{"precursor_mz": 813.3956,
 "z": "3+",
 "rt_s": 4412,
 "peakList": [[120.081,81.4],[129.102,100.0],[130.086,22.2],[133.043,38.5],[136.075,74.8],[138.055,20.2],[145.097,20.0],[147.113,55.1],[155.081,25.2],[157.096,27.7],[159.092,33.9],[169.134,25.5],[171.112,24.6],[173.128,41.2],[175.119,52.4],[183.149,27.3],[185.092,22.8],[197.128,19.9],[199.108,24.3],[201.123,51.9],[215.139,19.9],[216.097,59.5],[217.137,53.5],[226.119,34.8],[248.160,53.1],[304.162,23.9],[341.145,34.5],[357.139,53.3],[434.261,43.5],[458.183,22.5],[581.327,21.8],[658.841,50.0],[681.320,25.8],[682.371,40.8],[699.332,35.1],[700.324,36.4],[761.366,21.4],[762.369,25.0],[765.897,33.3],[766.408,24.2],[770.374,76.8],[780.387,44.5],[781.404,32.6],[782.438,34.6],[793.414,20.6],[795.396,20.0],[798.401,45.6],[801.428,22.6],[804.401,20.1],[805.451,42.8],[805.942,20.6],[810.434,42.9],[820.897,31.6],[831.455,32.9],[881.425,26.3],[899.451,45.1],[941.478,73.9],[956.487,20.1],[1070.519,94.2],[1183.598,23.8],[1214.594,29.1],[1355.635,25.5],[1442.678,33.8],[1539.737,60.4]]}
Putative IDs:
1. SQTEGPVVTPSGDIEMQTFSVTK | confident
Molecular formula: C104H168N26O39S; Share of listed intensity explained: 63%; Cleavages seen: 15 of 22; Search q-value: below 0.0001; Observed mass: 2437.165 Da; Order not shown by the fragments: S1-Q2, T3-V7, G12-D13, S20-V21
Assigned peaks:
147.113	y1 +K
248.160	y2 +T
434.261	y4 +SV
581.327	y5 +F
682.371	y6 +T
810.434	y7 +Q
941.478	y8 +M
1070.519	y9 +E
1183.598	y10 +I
1355.635	y12 +GD
1442.678	y13 +S
1539.737	y14 +P
770.374	y14^2
820.897	y15^2 +T
216.097	b2 +SQ
699.332	b7
798.401	b8 +V
899.451	b9 +T
129.102	y1-H2O
130.086	y1-NH3
793.414	y7-NH3
761.366	y14-H2O^2
681.320	b7-H2O
780.387	b8-H2O
881.425	b9-H2O
155.081	internal GP
157.096	internal PS-CO
169.134	internal PV-CO
171.112	internal TP-CO
173.128	internal VT-CO
185.092	internal PS
197.128	internal PV
199.108	internal TP
201.123	internal VT
357.139	internal PSGD
120.081	F immonium

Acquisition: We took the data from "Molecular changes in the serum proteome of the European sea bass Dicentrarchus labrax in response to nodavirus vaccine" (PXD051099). The material is from Dicentrarchus labrax. Digestion was done with trypsin. Measurements were performed with Orbitrap Exploris 480 as the instrument.